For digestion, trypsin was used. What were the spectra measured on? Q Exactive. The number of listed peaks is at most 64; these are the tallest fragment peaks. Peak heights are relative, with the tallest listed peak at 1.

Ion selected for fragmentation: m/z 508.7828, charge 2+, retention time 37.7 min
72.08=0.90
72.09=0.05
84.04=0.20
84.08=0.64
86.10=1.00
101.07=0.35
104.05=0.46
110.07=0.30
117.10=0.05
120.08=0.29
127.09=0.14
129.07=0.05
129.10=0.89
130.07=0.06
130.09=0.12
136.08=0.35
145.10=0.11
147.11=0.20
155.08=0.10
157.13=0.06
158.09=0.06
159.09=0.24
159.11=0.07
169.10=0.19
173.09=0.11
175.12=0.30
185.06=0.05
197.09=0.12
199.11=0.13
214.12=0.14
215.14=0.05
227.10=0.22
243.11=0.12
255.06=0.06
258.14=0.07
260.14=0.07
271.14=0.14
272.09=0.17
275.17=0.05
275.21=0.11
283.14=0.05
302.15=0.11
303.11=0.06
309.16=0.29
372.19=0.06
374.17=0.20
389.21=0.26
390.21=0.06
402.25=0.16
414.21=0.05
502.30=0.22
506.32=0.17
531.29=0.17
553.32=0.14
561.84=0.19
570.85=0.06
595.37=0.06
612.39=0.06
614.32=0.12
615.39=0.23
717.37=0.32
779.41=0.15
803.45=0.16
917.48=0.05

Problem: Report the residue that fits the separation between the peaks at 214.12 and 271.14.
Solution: The residue mass of glycine (G) is 57.02, which matches the gap of 57.02.

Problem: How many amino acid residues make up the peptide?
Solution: 9 residues.

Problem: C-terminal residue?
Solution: Residue: lysine (K).

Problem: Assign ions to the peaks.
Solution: 147.11 y(1), 275.17 y(2), 389.21 y(3), 502.30 y(4), 615.39 y(5), 803.45 y(7), 917.48 y(8), 214.12 b(2), 271.14 b(3), 129.10 y(1)-H2O, 130.09 y(1)-NH3, 258.14 y(2)-NH3, 372.19 y(3)-NH3, 197.09 b(2)-NH3, 302.15 internal-GML, 303.11 internal-NGM, 72.08 imm. V, 84.04 imm. Q-NH3, 84.08 imm. K-NH3, 86.10 imm. L/I, 101.07 imm. Q, 104.05 imm. M

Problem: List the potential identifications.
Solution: VNGMLLNQK
Certainty: 0.99

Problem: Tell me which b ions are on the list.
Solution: b2 and b3.

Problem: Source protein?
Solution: RRM domain-containing protein (DPMN_187709, A0A9D4DSM0), residues 39 to 47.

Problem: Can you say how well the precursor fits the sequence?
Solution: The calculated m/z equals 508.7815; accordingly, the error equals +2.6 ppm.

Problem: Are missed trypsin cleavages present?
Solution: Count: 0.